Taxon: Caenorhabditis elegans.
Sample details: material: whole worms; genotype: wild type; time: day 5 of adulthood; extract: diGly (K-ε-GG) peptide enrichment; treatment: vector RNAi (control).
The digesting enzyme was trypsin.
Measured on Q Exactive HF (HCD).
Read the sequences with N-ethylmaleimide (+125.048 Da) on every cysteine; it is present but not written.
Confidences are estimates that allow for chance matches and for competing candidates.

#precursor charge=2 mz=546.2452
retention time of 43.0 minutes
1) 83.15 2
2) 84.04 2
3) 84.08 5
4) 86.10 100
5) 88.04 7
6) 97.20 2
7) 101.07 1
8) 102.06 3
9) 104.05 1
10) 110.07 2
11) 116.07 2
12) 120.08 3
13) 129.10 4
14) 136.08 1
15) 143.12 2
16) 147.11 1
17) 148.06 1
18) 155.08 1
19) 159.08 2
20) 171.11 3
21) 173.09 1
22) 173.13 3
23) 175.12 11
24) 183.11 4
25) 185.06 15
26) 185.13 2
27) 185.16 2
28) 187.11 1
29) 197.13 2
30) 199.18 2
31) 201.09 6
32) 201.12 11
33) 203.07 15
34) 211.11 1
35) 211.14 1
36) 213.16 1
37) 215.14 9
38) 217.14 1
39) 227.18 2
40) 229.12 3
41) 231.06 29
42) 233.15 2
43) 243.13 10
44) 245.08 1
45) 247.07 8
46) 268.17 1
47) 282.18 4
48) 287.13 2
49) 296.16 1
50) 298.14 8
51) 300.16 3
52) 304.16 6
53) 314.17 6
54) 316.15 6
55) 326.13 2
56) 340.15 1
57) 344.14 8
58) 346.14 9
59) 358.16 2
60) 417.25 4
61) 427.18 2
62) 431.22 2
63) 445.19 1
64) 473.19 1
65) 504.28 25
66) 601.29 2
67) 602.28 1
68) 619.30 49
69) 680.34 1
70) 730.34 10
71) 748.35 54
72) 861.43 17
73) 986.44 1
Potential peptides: {"DDLEDSLER": "99%"}
Modifications: none; Molecular formula: C43H70N12O21; Calculated mass: 1090.4778 Da; Mass error: -1.8 ppm; Species: Caenorhabditis elegans; Precursor neutral mass: 1090.476 Da; Residues the ladder does not order: none
Fragment annotation:
- imm(E-H2O), 84.04
- imm(L/I), 86.10
- a1, 88.04
- imm(E), 102.06
- internal SL-CO, 173.13
- y1, 175.12
- internal SL-H2O, 183.11
- internal SL, 201.12
- a2, 203.07
- internal LE-CO, 215.14
- internal DL, 229.12
- b2, 231.06
- internal LE, 243.13
- internal ED, 245.08
- y2-NH3, 287.13
- y2, 304.16
- a3, 316.15
- b3-H2O, 326.13
- internal DLE-H2O, 340.15
- b3, 344.14
- internal DLE, 358.16
- y3, 417.25
- y7(2+), 431.22
- a4, 445.19
- b4, 473.19
- y4, 504.28
- y5-H2O, 601.29
- y5-NH3, 602.28
- y5, 619.30
- y6-H2O, 730.34
- y6, 748.35
- y7, 861.43